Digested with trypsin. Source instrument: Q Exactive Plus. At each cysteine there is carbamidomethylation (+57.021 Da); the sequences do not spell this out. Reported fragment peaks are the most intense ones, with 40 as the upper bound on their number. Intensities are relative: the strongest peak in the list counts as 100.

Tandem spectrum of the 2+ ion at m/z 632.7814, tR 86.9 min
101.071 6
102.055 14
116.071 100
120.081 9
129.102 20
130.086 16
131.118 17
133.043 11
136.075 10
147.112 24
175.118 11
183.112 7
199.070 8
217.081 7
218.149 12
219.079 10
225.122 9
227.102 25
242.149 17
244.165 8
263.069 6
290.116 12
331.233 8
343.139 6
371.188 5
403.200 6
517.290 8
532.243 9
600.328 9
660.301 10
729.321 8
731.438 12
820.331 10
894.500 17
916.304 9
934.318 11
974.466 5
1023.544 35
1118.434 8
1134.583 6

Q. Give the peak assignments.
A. {"116.071": "y1", "219.079": "b2", "290.116": "b3", "403.200": "b4", "532.243": "b5", "660.301": "b6", "820.331": "b7", "227.102": "y2-H2O", "101.071": "immonium Q", "102.055": "immonium E", "133.043": "immonium C(cam)"}

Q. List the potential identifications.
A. M(+15.99)AALEQCLSEP
Certainty: 99%
Alternatives: none

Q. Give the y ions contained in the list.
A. y1.